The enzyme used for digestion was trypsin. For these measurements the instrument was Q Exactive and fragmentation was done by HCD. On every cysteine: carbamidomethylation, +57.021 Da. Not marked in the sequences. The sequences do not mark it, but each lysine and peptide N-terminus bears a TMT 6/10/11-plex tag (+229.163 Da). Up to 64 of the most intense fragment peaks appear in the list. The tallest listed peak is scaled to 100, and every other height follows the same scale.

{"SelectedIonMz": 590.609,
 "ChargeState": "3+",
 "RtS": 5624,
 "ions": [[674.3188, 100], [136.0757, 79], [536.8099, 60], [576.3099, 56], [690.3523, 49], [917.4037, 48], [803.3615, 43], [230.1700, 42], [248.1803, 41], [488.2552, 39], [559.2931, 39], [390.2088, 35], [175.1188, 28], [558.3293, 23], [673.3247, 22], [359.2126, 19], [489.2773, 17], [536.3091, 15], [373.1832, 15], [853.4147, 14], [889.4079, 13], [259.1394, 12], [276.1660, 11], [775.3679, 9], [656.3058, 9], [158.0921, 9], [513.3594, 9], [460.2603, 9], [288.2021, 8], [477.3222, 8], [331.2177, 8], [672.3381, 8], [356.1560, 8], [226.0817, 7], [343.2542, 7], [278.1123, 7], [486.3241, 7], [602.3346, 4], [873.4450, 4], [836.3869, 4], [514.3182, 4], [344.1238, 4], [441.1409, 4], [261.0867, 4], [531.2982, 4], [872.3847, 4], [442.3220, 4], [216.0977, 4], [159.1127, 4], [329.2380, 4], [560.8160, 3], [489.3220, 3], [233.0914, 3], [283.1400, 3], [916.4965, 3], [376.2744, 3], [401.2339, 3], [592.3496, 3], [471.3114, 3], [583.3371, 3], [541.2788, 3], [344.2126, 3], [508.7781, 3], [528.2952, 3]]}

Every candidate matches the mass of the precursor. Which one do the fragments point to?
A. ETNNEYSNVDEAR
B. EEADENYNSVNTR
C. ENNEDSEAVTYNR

The answer is B, EEADENYNSVNTR.

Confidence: very strong, 99%
Marked peaks:
Y immonium: 136.0757
y1-NH3+: 158.0921
y1+: 175.1188
NT internal: 216.0977
whole tag: 230.1700
y2-NH3+: 259.1394
y2+: 276.1660
NY internal: 278.1123
a1+: 331.2177
b1+: 359.2126
y3-NH3+: 373.1832
y3+: 390.2088
a2+: 460.2603
b2+: 488.2552
y4+: 489.2773
a3+: 531.2982
b3-H2O+: 541.2788
b3+: 559.2931
y5+: 576.3099
b4-H2O+: 656.3058
y6-H2O+: 672.3381
y6-NH3+: 673.3247
b4+: 674.3188
y6+: 690.3523
a5+: 775.3679
b5+: 803.3615
y7-NH3+: 836.3869
y7+: 853.4147
a6+: 889.4079
b6+: 917.4037